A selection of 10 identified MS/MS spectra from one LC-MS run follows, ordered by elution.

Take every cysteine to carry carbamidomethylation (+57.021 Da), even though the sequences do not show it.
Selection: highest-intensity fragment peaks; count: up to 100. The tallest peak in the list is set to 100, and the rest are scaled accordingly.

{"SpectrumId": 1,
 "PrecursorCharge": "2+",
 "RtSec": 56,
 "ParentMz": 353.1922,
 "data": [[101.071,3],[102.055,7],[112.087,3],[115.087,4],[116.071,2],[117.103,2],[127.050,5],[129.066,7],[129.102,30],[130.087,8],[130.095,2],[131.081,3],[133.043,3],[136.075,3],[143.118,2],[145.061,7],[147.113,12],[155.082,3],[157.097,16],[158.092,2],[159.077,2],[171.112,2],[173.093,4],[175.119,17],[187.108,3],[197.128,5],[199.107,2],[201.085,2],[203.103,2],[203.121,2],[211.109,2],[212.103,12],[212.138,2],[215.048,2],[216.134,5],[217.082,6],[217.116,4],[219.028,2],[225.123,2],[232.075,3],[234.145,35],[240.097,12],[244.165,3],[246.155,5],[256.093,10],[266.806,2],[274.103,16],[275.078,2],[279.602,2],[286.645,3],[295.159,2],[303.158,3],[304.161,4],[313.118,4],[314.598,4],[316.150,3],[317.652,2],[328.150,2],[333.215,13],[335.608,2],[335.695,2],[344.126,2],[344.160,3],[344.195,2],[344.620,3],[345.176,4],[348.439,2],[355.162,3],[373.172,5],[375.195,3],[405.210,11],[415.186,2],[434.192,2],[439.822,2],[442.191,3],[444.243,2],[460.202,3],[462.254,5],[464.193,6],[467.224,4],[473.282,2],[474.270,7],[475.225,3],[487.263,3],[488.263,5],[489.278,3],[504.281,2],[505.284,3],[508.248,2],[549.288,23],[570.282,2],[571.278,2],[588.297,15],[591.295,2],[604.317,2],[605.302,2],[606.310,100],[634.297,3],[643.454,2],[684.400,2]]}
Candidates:
1. VGSEVSK, 99%
Species: Marchantia polymorpha
Order not fixed by the main ion series: none
Fragment annotation:
ion	m/z
y1	147.113
y2	234.145
y3	333.215
y4	462.254
y5	549.288
y6	606.310
b2	157.097
b4	373.172
y1-NH3	130.087
y2-NH3	217.116
y4-H2O	444.243
y6-H2O	588.297
b4-H2O	355.162
a2	129.102
a3	216.134
a4	345.176
internal-GS-H2O	127.050
internal-GS	145.061
internal-VS	187.108
internal-SE	217.082
internal-GSE-H2O	256.093
internal-GSE	274.103
internal-SEV	316.150
immonium E	102.055

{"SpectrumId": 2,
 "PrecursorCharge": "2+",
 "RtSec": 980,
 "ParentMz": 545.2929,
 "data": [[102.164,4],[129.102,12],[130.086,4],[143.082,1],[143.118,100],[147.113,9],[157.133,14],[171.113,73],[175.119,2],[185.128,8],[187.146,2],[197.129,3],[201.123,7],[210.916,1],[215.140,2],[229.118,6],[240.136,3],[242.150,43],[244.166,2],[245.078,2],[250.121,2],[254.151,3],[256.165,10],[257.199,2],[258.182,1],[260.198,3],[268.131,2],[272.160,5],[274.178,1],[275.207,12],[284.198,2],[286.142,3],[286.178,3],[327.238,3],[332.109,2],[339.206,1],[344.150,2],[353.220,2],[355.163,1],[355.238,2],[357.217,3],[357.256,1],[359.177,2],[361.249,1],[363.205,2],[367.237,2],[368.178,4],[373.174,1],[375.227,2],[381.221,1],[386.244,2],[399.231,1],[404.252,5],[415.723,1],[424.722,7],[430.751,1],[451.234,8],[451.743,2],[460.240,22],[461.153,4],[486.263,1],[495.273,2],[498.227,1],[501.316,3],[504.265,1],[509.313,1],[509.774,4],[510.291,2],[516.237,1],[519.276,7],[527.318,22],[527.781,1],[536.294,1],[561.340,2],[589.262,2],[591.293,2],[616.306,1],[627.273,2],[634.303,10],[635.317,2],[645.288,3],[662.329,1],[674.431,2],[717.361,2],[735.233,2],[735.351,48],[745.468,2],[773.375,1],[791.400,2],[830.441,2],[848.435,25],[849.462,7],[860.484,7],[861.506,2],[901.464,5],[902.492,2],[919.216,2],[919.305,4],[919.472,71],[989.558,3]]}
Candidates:
1. AVALTDDEKK, 99%
Order not fixed by the main ion series: none
Fragment annotation:
ion	m/z
y1	147.113
y2	275.207
y3	404.252
y4	519.276
y5	634.303
y6	735.351
y6^2	368.178
y7	848.435
y7^2	424.722
y8	919.472
y8^2	460.240
y9^2	509.774
b2	171.113
b3	242.150
y1-H2O	129.102
y1-NH3	130.086
y2-H2O	257.199
y2-NH3	258.182
y6-H2O^2	359.177
y8-H2O	901.464
y8-H2O^2	451.234
a2	143.118
internal-AL-CO	157.133
internal-AL	185.128
internal-LT-CO	187.146
internal-LT-H2O	197.129
internal-LT	215.140
internal-DE	245.078
internal-VAL	284.198
internal-ALT	286.178
internal-TDD	332.109
internal-DEK-H2O	355.163
internal-DEK	373.174
internal-TDDE	461.153

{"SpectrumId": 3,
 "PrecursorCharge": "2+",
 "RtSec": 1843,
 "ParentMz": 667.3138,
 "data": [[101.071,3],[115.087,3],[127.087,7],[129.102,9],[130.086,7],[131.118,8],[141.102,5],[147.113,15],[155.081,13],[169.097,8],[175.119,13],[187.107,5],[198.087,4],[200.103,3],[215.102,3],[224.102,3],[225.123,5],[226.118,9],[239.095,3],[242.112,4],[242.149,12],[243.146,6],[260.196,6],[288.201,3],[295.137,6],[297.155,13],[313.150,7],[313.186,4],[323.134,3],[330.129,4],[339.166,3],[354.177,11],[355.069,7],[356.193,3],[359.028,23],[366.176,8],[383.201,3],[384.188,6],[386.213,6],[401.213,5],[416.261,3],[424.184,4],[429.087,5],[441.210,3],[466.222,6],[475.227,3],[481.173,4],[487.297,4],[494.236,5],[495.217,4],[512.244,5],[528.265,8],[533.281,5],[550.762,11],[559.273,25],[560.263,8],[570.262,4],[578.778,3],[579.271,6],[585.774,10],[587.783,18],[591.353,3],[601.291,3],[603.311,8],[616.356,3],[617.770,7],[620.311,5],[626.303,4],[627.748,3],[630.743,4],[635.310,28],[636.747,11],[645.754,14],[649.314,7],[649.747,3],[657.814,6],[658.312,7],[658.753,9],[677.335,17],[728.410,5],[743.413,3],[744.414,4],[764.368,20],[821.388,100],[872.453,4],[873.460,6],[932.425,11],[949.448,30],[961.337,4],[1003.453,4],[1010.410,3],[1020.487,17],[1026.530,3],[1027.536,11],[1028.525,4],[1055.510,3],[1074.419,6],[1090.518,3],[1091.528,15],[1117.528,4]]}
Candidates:
1. ASGPAQGSGSFGGPR picked at isotope +1, 90%
Order not fixed by the main ion series: A1-S2, G12-P14
Fragment annotation:
ion	m/z
y1	175.119
y4	386.213
y5	533.281
y6	620.311
y7	677.335
y8	764.368
y9	821.388
y10	949.448
y10^2	475.227
y11	1020.487
y12	1117.528
y12^2	559.273
y13^2	587.783
b4	313.150
b5	384.188
b6	512.244
y10-NH3	932.425
y10-H2O^2	466.222
y11-NH3	1003.453
y12-NH3^2	550.762
y13-H2O^2	578.778
y13-NH3^2	579.271
b3-H2O	198.087
b4-H2O	295.137
b5-H2O	366.176
b6-H2O	494.236
b6-NH3	495.217
a5	356.193
parent-H2O^2	657.814
internal-GP-CO	127.087
internal-PA-CO	141.102
internal-GP	155.081
internal-PA	169.097
internal-AQ	200.103
internal-SGP-H2O	224.102
internal-GPA	226.118
internal-SGP	242.112
internal-PAQ	297.155
internal-GPAQ	354.177
internal-PAQGS	441.210
immonium Q	101.071
parent-H2O^2 isotope	658.312
Further peaks fit a co-eluting peptide: LQAM(ox)EQQAQLR, charge 2, m/z 666.34; its peaks: b2 242.149, y2 288.201, b3 313.186, y3 416.261, y4 487.297, y6 743.413, y7 872.453

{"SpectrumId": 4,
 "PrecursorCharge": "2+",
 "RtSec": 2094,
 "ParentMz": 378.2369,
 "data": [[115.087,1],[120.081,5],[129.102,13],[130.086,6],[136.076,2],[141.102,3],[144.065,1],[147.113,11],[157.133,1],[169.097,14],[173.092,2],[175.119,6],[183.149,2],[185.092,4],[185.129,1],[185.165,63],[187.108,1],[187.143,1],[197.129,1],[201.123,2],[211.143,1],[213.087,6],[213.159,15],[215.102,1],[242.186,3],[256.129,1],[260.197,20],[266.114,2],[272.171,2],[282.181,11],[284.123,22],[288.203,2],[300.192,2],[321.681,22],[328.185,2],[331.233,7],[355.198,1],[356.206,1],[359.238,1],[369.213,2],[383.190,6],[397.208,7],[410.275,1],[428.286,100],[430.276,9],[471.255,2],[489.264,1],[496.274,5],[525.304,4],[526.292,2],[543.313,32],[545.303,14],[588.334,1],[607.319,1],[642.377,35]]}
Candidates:
1. IVDPALK, 99%
Species: Marchantia polymorpha
Order not fixed by the main ion series: none
Fragment annotation:
ion	m/z
y1	147.113
y2	260.197
y3	331.233
y4	428.286
y5	543.313
y6	642.377
b2	213.159
b3	328.185
b5	496.274
y1-H2O	129.102
y1-NH3	130.086
y2-H2O	242.186
y4-H2O	410.275
y5-H2O	525.304
y5-NH3	526.292
a2	185.165
a3	300.192
internal-PA-CO	141.102
internal-AL-CO	157.133
internal-PA	169.097
internal-DP-CO	185.092
internal-AL	185.129
internal-VD-CO	187.108
internal-DP	213.087
internal-VD	215.102
internal-PAL	282.181
internal-DPA	284.123
internal-VDPA	383.190
internal-DPAL	397.208

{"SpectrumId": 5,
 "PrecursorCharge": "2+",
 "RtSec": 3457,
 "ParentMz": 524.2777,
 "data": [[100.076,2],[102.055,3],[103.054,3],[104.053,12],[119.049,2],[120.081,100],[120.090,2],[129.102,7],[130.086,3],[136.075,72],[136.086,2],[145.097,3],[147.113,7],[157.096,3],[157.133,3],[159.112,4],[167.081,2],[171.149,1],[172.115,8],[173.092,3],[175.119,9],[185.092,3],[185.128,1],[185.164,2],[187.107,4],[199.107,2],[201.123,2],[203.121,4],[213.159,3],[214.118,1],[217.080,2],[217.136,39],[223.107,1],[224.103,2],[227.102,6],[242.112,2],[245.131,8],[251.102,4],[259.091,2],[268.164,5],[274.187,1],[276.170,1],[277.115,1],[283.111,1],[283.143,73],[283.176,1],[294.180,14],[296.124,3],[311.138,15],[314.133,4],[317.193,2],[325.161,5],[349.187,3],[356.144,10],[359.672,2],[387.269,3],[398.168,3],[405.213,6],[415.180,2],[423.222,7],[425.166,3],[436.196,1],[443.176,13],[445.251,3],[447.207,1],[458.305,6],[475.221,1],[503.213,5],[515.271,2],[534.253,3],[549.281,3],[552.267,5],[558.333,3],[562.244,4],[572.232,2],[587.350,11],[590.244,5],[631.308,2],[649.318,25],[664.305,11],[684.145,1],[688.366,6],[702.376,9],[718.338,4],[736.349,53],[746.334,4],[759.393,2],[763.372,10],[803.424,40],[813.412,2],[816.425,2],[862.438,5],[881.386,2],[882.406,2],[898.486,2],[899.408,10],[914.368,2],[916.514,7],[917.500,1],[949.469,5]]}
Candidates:
1. MLTDEALVR, 99%
Order not fixed by the main ion series: none
Fragment annotation:
ion	m/z
y1	175.119
y2	274.187
y3	387.269
y4	458.305
y5	587.350
y5^2	294.180
y6	702.376
y7	803.424
y8	916.514
b2	245.131
b5	590.244
y8-H2O	898.486
b5-H2O	572.232
a2	217.136
parent-H2O^2	515.271
immonium E	102.055
immonium M	104.053
Further peaks fit a co-eluting peptide: FYSPEEFK, charge 2, m/z 523.74; its peaks: y1 147.113, b2 311.138, b3 398.168, y3 423.222, y4 552.267, y5 649.318, y6 736.349, y7 899.408

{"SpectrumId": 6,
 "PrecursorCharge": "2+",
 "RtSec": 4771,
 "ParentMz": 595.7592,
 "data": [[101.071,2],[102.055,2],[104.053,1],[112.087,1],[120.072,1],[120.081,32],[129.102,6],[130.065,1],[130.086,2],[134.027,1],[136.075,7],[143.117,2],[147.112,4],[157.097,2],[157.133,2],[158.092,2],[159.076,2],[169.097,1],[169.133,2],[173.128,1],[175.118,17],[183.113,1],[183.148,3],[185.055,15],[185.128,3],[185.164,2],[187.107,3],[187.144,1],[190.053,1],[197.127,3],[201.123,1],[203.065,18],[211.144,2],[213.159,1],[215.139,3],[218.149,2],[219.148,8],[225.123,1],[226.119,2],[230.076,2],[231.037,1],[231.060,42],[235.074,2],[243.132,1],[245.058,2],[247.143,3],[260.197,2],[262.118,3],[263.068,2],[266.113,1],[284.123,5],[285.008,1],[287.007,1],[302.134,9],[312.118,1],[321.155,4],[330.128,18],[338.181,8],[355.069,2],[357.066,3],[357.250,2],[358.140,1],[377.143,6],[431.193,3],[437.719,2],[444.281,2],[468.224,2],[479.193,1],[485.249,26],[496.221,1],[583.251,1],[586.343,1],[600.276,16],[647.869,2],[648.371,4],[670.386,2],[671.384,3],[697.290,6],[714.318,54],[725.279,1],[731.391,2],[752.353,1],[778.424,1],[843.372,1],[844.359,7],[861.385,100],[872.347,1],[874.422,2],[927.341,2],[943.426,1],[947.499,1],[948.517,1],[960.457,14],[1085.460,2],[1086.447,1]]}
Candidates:
1. DDVFNDFYR, 99%
Species: Marchantia polymorpha
Order not fixed by the main ion series: none
Fragment annotation:
ion	m/z
y1	175.118
y2	338.181
y3	485.249
y4	600.276
y5	714.318
y6	861.385
y6^2	431.193
y7	960.457
b2	231.060
b3	330.128
y1-NH3	158.092
y2-NH3	321.155
y3-NH3	468.224
y4-NH3	583.251
y5-NH3	697.290
y6-H2O	843.372
y6-NH3	844.359
y7-NH3	943.426
b3-H2O	312.118
a2	203.065
a3	302.134
internal-VF-CO	219.148
internal-ND	230.076
internal-VF	247.143
internal-FN	262.118
internal-FND	377.143
immonium R-NH3	112.087
immonium F	120.081
immonium Y	136.075

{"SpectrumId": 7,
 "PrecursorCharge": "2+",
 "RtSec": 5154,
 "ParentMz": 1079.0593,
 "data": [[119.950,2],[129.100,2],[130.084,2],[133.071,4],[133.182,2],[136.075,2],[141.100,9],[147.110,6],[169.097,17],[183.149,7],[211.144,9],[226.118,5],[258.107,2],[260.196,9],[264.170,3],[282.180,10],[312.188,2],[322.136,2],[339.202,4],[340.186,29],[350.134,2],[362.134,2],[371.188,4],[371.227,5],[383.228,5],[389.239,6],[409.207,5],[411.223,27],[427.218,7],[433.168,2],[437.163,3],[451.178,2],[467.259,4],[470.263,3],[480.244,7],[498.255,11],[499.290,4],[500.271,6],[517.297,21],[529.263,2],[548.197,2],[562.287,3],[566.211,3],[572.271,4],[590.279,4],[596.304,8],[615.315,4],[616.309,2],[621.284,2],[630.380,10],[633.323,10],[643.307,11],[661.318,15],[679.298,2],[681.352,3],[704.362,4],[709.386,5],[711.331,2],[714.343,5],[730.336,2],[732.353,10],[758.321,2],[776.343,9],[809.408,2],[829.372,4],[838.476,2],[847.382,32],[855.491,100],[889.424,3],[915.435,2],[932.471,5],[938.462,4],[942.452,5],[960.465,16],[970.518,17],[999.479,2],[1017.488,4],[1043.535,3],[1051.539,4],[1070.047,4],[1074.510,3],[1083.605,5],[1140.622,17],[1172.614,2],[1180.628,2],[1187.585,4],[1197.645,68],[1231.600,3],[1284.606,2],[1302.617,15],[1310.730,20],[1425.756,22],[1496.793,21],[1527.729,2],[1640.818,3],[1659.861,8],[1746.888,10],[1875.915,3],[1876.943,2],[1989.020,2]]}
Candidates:
1. APLESYADIGGLDPQIQEIK, 99%
Species: Marchantia polymorpha
Order not fixed by the main ion series: P14-Q15
Fragment annotation:
ion	m/z
y1	147.110
y2	260.196
y3	389.239
y4	517.297
y5	630.380
y7	855.491
y8	970.518
y9	1083.605
y10	1140.622
y11	1197.645
y12	1310.730
y13	1425.756
y14	1496.793
y15	1659.861
y16	1746.888
y17	1875.915
y17^2	938.462
y18	1989.020
y19^2	1043.535
b2	169.097
b3	282.180
b4	411.223
b5	498.255
b6	661.318
b7	732.353
b8	847.382
b9	960.465
b10	1017.488
b11	1074.510
b12	1187.585
b13	1302.617
b15	1527.729
b16	1640.818
y1-NH3	130.084
y3-H2O	371.227
y4-H2O	499.290
y4-NH3	500.271
y11-NH3	1180.628
b3-H2O	264.170
b5-H2O	480.244
b6-H2O	643.307
b7-H2O	714.343
b8-H2O	829.372
b9-H2O	942.452
b10-H2O	999.479
b13-H2O	1284.606
a2	141.100
a4	383.228
a5	470.263
a6	633.323
a7	704.362
a9	932.471
parent-H2O^2	1070.047
internal-PL-CO	183.149
internal-PL	211.144
internal-PQ	226.118
internal-QE	258.107
internal-PQI	339.202
internal-PLE	340.186
internal-YAD	350.134
internal-PLES	427.218
internal-SYAD	437.163
internal-ESYA	451.178
internal-PQIQ	467.259
internal-PLESY	590.279
internal-PQIQE	596.304
internal-PQIQEI	709.386
immonium Y	136.075

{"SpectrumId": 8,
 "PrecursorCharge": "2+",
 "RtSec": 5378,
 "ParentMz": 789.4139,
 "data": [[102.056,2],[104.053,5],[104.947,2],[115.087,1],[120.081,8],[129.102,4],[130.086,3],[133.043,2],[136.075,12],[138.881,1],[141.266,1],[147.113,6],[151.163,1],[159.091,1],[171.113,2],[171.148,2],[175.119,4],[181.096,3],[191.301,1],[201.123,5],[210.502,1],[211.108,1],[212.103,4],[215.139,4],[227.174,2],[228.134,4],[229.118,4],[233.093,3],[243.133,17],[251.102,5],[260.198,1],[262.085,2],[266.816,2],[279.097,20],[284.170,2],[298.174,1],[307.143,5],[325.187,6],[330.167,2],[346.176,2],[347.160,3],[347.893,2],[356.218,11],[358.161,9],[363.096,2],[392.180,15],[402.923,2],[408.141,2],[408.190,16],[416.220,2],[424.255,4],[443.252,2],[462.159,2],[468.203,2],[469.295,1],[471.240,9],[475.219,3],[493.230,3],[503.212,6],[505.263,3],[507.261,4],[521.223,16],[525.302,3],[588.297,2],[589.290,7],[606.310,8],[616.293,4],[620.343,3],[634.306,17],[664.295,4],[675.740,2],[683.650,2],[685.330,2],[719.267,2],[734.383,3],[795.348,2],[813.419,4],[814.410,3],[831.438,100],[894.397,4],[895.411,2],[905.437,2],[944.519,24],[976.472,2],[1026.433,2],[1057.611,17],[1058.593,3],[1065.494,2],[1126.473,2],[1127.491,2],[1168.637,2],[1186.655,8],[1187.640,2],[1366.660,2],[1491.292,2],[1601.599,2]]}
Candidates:
1. YDLELIPNLVTCK, 99%
Species: Marchantia polymorpha
Order not fixed by the main ion series: Y1-D2
Fragment annotation:
ion	m/z
y1	147.113
y2	307.143
y3	408.190
y4	507.261
y5	620.343
y6	734.383
y7	831.438
y7^2	416.220
y8	944.519
y9	1057.611
y10	1186.655
b2	279.097
b3	392.180
b4	521.223
b5	634.306
y1-H2O	129.102
y1-NH3	130.086
y7-H2O	813.419
y7-NH3	814.410
y10-H2O	1168.637
b4-H2O	503.212
b5-H2O	616.293
a2	251.102
a4	493.230
a5	606.310
internal-VT	201.123
internal-PN	212.103
internal-LE-CO	215.139
internal-LI	227.174
internal-NL	228.134
internal-DL	229.118
internal-LE	243.133
internal-TC	262.085
internal-IPN	325.187
internal-LEL	356.218
internal-DLE	358.161
internal-PNLV	424.255
internal-DLEL	471.240
internal-PNLVT	525.302
internal-PNLVTC	685.330
immonium E	102.056
immonium C(cam)	133.043
immonium Y	136.075

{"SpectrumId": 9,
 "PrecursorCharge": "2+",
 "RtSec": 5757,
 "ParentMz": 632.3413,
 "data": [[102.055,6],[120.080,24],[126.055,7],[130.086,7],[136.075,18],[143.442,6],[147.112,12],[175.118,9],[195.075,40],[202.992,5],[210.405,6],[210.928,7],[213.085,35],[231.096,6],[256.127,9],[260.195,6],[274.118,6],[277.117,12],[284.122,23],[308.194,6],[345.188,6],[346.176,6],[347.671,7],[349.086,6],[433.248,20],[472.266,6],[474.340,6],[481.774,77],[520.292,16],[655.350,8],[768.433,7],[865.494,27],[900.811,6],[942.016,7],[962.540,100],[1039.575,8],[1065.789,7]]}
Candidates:
1. (ac)-TSAPPLSFFVR, 99%
Species: Marchantia polymorpha
Order not fixed by the main ion series: T1-S2, S7-V10
Fragment annotation:
ion	m/z
y1	175.118
y5	655.350
y6	768.433
y7	865.494
y7^2	433.248
y8	962.540
y8^2	481.774
b2	231.096
b2-H2O	213.085
b3-H2O	284.122
internal-SAP	256.127
internal-PPL	308.194
immonium F	120.080

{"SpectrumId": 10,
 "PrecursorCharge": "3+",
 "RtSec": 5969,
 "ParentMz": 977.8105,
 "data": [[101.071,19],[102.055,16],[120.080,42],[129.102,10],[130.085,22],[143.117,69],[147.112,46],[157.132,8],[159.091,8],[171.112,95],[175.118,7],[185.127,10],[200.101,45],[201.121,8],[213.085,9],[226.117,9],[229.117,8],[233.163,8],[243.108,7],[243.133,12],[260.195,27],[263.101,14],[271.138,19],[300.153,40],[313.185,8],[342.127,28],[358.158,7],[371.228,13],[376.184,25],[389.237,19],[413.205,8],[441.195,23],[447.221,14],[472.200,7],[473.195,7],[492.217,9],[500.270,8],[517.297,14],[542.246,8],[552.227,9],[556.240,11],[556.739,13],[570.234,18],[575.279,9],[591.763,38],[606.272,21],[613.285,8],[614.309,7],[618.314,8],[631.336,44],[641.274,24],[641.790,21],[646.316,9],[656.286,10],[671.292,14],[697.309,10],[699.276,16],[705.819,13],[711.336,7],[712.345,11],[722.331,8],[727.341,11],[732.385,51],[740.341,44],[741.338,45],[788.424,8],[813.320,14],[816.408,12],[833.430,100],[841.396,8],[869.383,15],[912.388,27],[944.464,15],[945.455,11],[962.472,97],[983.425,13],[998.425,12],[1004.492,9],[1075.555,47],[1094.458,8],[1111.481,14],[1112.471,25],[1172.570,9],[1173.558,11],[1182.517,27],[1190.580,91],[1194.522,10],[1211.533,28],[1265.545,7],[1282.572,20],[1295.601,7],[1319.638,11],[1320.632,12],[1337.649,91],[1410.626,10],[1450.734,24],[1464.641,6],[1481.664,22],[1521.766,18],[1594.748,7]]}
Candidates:
1. GLEPDEVEENVAQALFDLETTNQELK, 99%
Order not fixed by the main ion series: G1-L2, P4-E6
Fragment annotation:
ion	m/z
y1	147.112
y2	260.195
y3	389.237
y4	517.297
y5	631.336
y6	732.385
y7	833.430
y8	962.472
y9	1075.555
y10	1190.580
y11	1337.649
y12	1450.734
y13	1521.766
b2	171.112
b3	300.153
b6	641.274
b7	740.341
b8	869.383
b9	998.425
b10	1112.471
b11	1211.533
b12	1282.572
b13	1410.626
b14	1481.664
b15	1594.748
y1-H2O	129.102
y1-NH3	130.085
y3-H2O	371.228
y4-NH3	500.270
y5-NH3	614.309
y7-NH3	816.408
y8-H2O	944.464
y10-H2O	1172.570
y10-NH3	1173.558
y11-H2O	1319.638
y11-NH3	1320.632
b7-H2O	722.331
b10-H2O	1094.458
b12-NH3	1265.545
b14-NH3	1464.641
a2	143.117
a7	712.345
internal-AL-CO	157.132
internal-AL	185.127
internal-AQ	200.101
internal-EV-CO	201.121
internal-PD	213.085
internal-EV	229.117
internal-NQ	243.108
internal-LE	243.133
internal-FD	263.101
internal-AQA	271.138
internal-QAL	313.185
internal-EPD	342.127
internal-EVE	358.158
internal-LFD	376.184
internal-PDEV	441.195
internal-ALFD	447.221
internal-VEEN	472.200
internal-TNQE	473.195
internal-PDEVE	570.234
internal-PDEVEE	699.276
immonium Q	101.071
immonium E	102.055
immonium F	120.080
Further peaks fit a co-eluting peptide: M(ox)TPQPGVPAEEAGAAVAAESSTGTWTTVWTDGLTNLDR, charge 4, m/z 976.72; its peaks: y1 175.118, y5 618.314, b7 727.341, y7 788.424, y9 1004.492

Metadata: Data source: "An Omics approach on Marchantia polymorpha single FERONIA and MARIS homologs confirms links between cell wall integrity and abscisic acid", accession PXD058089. Sample source (organism): Marchantia polymorpha. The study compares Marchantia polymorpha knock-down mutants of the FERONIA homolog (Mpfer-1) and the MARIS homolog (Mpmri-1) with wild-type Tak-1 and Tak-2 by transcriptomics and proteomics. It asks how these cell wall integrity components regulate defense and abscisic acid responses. Experimental condition: run type: fraction series; material: thallus with rhizoids; pooled conditions: Tak-1, Tak-2, Mpfer-1, Mpmri-1; extract: strong cation exchange fractionation; fraction: SCX fraction 5. The peptides come from proteins digested with trypsin. Mass spectrometer Q Exactive Plus, fragmentation HCD.